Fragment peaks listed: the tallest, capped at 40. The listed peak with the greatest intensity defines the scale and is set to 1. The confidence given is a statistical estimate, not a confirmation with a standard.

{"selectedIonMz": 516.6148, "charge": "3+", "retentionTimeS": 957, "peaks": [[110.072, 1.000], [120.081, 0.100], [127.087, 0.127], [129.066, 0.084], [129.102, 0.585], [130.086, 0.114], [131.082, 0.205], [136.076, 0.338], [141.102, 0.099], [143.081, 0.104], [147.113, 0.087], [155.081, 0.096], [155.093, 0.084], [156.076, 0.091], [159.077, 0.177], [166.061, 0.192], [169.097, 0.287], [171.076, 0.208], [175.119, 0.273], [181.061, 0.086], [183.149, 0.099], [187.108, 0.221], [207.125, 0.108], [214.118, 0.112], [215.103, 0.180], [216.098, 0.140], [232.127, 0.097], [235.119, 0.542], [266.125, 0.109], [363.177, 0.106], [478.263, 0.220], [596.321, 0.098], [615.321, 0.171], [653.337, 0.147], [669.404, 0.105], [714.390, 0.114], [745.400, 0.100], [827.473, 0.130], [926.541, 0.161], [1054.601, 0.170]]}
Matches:
1. (cam)-TTPHQVLVHTTTR [likely, 80%]
2. TTPH(cam)QVLVHTTTR [long shot, 5%]
Positional isomers that this scan does not fully resolve.
Precursor neutral mass: 1546.823 Da
Peak identities under the best match: 110.072 = H immonium | 131.082 = a1 | 159.077 = b1 | 175.119 = y1 | 232.127 = a2 | 363.177 = int. PHQ | 478.263 = y4 | 615.321 = y5 | 714.390 = y6 | 827.473 = y7 | 926.541 = y8 | 1054.601 = y9

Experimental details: Proteolytic enzyme: trypsin. Acquired with HCD fragmentation.